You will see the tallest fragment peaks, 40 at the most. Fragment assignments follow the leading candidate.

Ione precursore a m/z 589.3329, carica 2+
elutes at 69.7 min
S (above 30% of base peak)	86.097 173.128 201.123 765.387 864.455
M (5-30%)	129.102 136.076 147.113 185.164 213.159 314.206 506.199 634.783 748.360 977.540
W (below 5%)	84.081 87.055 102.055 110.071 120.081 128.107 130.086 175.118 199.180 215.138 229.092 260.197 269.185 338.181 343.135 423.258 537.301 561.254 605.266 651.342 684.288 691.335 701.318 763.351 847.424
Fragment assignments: 147.113 is y1 | 260.197 is y2 | 423.258 is y3 | 537.301 is y4 | 651.342 is y5 | 765.387 is y6 | 864.455 is y7 | 977.540 is y8 | 201.123 is b2 | 314.206 is b3 | 129.102 is y1-H2O | 130.086 is y1-NH3 | 748.360 is y6-NH3 | 847.424 is y7-NH3 | 173.128 is a2 | 185.164 is int(IV-CO) | 213.159 is int(IV) | 229.092 is int(NN) | 343.135 is int(NNN) | 506.199 is int(NNNY) | 84.081 is imm(K-NH3) | 86.097 is imm(L/I) | 87.055 is imm(N) | 136.076 is imm(Y)
Call: SIIVNNNYLK
Probability: 99%
Modified residues: none
Monoisotopic mass: 1176.6503 Da
Mass error: +0.8 ppm
Matched intensity: 89%
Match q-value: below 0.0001
From protein: Bacteriocin-associated integral membrane protein (BATR1942_20270, A0ABM5M486)
Protein positions: 440-449
Species: Bacillus atrophaeus
Residues the ladder does not order: S1-I2

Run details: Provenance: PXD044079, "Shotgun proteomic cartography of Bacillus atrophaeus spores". Sample organism: Bacillus atrophaeus ATCC 9372. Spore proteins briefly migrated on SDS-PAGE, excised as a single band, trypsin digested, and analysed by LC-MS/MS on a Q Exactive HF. Experimental condition: strain: ATCC 9372; material: spores; extract: SDS-PAGE single band, trypsin digest. Digest: trypsin. Run on Q Exactive HF.